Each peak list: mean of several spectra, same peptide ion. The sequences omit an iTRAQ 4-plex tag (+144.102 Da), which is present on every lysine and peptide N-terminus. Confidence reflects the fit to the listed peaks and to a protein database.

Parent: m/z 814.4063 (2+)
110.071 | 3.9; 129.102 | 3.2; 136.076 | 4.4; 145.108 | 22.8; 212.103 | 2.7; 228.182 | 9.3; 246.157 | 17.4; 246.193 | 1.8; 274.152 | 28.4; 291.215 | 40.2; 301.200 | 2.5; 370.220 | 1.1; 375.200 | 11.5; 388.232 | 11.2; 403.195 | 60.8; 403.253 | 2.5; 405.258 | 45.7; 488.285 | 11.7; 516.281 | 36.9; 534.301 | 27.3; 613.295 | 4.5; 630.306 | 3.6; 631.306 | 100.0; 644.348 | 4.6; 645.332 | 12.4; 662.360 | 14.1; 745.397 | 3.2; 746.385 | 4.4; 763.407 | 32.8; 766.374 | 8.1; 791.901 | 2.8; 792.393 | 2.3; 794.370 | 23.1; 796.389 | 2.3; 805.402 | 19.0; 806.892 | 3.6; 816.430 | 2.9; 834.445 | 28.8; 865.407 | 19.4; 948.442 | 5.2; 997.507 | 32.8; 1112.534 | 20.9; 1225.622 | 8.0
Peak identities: immonium Y 136.076, intact tag 145.108, a1 246.157, b1 274.152, y1 291.215, a2 375.200, y2-NH3 388.232, b2 403.195, y2 405.258, a3 488.285, b3 516.281, y3 534.301, b4 631.306, y4-H2O 644.348, y4-NH3 645.332, y4 662.360, y5-H2O 745.397, y5-NH3 746.385, y5 763.407, a5 766.374, b5 794.370, precursor-H2O^2 805.402, y6-H2O 816.430, y6 834.445, b6 865.407, b7-H2O 948.442, y7 997.507, y8 1112.534, y9 1225.622
Proposed peptide: EEIDYATQENK
Probability correct: 99%
Chemical formula: C64[13C]6H110N16[15N]2O26; Calculated monoisotopic mass: 1626.7981 Da; Explained intensity: 93%; Protein match: Glideosome-associated protein 45 (GAP45, Q8I5I8); Protein's organism: Plasmodium falciparum; Order not fixed by the main ion series: none

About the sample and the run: The biological source of the sample is Plasmodium falciparum. Fragmented using HCD.